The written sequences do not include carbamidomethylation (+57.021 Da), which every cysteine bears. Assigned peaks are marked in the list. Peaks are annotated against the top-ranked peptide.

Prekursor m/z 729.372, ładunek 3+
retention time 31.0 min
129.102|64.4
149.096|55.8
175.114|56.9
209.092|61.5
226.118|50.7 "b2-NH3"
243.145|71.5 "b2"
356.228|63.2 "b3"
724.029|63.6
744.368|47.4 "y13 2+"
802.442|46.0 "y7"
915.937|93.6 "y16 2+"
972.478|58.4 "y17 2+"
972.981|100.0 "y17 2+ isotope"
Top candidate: NKLN(deam)DLEDALQQ(deam)AKEDLAR
Chance of being right: 25%
Other candidates: NKLN(deam)DLEDALQ(deam)QAKEDLAR (confidence 20%); NKLNDLEDALQ(deam)Q(deam)AKEDLAR (confidence 10%)
Precursor neutral mass: 2185.094 Da

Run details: Sample details: material: biological traces on historical clothing; extract: SDS-PAGE single band, trypsin digest. The enzyme used for digestion was trypsin. The mass spectrometer was Orbitrap Astral.